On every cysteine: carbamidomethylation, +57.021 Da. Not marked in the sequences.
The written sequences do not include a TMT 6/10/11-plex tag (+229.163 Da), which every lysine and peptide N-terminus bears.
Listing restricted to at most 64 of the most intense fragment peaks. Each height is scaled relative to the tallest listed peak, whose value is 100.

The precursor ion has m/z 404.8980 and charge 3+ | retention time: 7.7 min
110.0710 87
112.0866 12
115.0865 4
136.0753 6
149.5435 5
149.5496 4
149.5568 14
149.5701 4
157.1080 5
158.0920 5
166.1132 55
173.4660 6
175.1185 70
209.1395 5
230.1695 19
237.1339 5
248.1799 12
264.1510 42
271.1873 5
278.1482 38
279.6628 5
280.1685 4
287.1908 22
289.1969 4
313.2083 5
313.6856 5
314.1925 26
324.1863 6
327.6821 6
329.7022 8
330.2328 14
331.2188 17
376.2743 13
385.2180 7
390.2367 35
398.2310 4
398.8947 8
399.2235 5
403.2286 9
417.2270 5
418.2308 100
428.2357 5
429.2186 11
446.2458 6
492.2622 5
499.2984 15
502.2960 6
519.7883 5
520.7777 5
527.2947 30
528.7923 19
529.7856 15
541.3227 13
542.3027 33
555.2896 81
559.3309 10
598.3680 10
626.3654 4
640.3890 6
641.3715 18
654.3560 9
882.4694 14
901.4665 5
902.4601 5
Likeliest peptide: GMHVIDRR
Match probability: 99%
Competing matches: none
PTMs: only the fixed ones
Calculated monoisotopic mass: 1211.6760 Da
Error: -3.2 ppm
Share of listed intensity explained: 76%
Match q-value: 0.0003
Protein match: Inosine/uridine-preferring nucleoside hydrolase domain-containing protein (CTHT_0060110, G0SEY2)
Protein positions: 361-368
Organism: Chaetomium thermophilum
Neutral mass: 1211.672 Da
Fragment assignments:
110.0710 87 Imm-H
112.0866 12 Imm-R-NH3
115.0865 4 ?
136.0753 6 ?
149.5435 5 ?
149.5496 4 ?
149.5568 14 ?
149.5701 4 ?
157.1080 5 y1-H2O
158.0920 5 y1-NH3
166.1132 55 y2++
173.4660 6 ?
175.1185 70 y1
209.1395 5 int(HV-CO)
230.1695 19 cleaved tag
237.1339 5 int(HV)
248.1799 12 ?
264.1510 42 ?
271.1873 5 ?
278.1482 38 b3++
279.6628 5 ?
280.1685 4 y4++
287.1908 22 b1
289.1969 4 ?
313.2083 5 y2-H2O
313.6856 5 ?
314.1925 26 y2-NH3
324.1863 6 ?
327.6821 6 b4++
329.7022 8 y5++
330.2328 14 ?
331.2188 17 y2
376.2743 13 ?
385.2180 7 int(IDR)
390.2367 35 a2
398.2310 4 y6++
398.8947 8 precursor-H2O+++
399.2235 5 precursor-NH3+++
403.2286 9 ?
417.2270 5 ?
418.2308 100 b2
428.2357 5 y3-H2O
429.2186 11 y3-NH3
446.2458 6 y3
492.2622 5 ?
499.2984 15 ?
502.2960 6 ?
519.7883 5 b7++
520.7777 5 ?
527.2947 30 a3
528.7923 19 ?
529.7856 15 ?
541.3227 13 y4-H2O
542.3027 33 y4-NH3
555.2896 81 b3
559.3309 10 y4
598.3680 10 ?
626.3654 4 a4
640.3890 6 y5-H2O
641.3715 18 y5-NH3
654.3560 9 b4
882.4694 14 b6
901.4665 5 ?
902.4601 5 ?

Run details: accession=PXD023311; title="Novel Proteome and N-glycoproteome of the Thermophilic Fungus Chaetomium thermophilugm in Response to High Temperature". This one is from Thermochaetoides thermophila. Sample conditions: strain: CGMCC 3.17990; material: mycelium; medium: CCM medium; time: 3 days growth; temperature: 30, 50 and 55 °C mixed in one TMT set; fraction: 1. The peptides come from proteins digested with trypsin. The peptide ions were fragmented by HCD; the mass spectrometer was Q Exactive Plus.